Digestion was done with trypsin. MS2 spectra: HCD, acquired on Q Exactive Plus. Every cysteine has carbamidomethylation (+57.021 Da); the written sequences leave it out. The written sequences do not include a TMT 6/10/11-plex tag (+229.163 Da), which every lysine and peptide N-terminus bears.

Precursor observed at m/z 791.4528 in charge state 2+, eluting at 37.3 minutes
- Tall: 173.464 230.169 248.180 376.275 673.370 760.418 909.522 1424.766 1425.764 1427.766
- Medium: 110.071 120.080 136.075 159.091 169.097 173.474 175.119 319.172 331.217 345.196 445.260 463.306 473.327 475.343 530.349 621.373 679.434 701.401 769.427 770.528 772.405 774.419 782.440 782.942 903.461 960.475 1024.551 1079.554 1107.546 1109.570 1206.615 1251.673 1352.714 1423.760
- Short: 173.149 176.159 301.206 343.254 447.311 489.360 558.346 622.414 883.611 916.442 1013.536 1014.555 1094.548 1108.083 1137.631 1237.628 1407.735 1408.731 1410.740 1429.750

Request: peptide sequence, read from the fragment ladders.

For precursor m/z 791.4528 and charge 2+: neutral mass 1580.891 Da.

From the C-terminus, the y series, with water plus one proton (19.018) as its origin:
y1 376.275: +357.257 = K(+229.16)
y2 475.343: +99.068 = V
y3 622.414: +147.071 = F
y4 679.434: +57.020 = G
y6 909.522: +230.088 = a gap that could be E + T
y7 1024.551: +115.029 = D
y8 1137.631: +113.080 = L/I
y9 1251.673: +114.042 = N
The last y ion falls 330.23 short of MH+, which corresponds to T with the terminal +229.16

b series, N-terminal end first, starting from the mass of a proton (1.007):
b1 331.217: +330.210 = T with the terminal +229.16
b2 445.260: +114.043 = N
b3 558.346: +113.086 = L/I
b4 673.370: +115.024 = D
b5 774.419: +101.049 = T
b6 903.461: +129.042 = E
b7 960.475: +57.014 = G
b8 1107.546: +147.071 = F
b9 1206.615: +99.069 = V
MH+ minus water minus the last b ion: 357.27 = K(+229.16)

The peptide TNLDTEGFVK is the match, with a theoretical mass of 1580.882 Da. Note that the steps do not separate L from I.

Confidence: 90%
Interpreted peaks:
* 120.080 = immonium F
* 230.169 = tag ion
* 331.217 = b_1
* 376.275 = y_1
* 445.260 = b_2
* 475.343 = y_2
* 530.349 = a_3
* 558.346 = b_3
* 622.414 = y_3
* 673.370 = b_4
* 679.434 = y_4
* 774.419 = b_5
* 782.440 = prec-H2O^2+
* 782.942 = prec-H2O^2+ isotope
* 903.461 = b_6
* 909.522 = y_6
* 960.475 = b_7
* 1024.551 = y_7
* 1079.554 = a_8
* 1107.546 = b_8
* 1137.631 = y_8
* 1206.615 = b_9
* 1251.673 = y_9